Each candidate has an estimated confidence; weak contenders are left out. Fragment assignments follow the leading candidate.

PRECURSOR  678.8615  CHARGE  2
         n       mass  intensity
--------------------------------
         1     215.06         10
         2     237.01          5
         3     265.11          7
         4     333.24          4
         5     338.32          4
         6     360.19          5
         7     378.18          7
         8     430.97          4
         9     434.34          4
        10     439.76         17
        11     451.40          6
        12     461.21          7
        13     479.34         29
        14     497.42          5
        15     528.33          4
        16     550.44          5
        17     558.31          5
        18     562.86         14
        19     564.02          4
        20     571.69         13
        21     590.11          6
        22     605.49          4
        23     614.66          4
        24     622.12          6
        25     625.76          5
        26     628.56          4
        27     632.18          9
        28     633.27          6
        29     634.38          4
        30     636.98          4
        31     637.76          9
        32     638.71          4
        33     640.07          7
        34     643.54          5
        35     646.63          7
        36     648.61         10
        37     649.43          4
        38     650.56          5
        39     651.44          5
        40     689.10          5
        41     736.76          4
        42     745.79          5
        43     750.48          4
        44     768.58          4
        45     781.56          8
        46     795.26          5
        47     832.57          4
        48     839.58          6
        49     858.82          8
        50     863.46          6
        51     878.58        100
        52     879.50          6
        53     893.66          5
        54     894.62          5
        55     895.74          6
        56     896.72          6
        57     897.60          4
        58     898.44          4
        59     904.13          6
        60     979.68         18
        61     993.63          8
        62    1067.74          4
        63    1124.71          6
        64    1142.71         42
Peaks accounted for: 338.32 y2, 550.44 y4, 637.76 y5, 781.56 y7, 878.58 y8, 439.76 y8^2, 979.68 y9, 1142.71 y10, 571.69 y10^2, 215.06 b2, 378.18 b3, 479.34 b4, 434.34 y3-NH3, 1124.71 y10-H2O, 562.86 y10-H2O^2, 360.19 b3-H2O, 461.21 b4-H2O, 558.31 b5-H2O, 638.71 y5 M+1, 879.50 y8 M+1
Interpretation: TIYTPGSSVLYR
Confidence: 99%
Modifications: none; Chemical formula: C62H97N15O19; Calculated monoisotopic mass: 1355.7085 Da; Precursor error: -0.1 ppm; Explained intensity: 57%; Cleavages seen: 7 of 11; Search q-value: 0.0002; Order taken from the database: T1-I2, G6-S7, V9-L10, Y11-R12

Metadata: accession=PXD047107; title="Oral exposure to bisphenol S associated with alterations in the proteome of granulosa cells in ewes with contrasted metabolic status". Organism of origin: Ovis aries. The sample: strain: Ile-de-France; material: granulosa cells from preovulatory follicles; fraction: gel band 1. The digest was prepared with trypsin. Spectra from LTQ Orbitrap Velos. The fragment scans are low resolution (about ±0.5 m/z).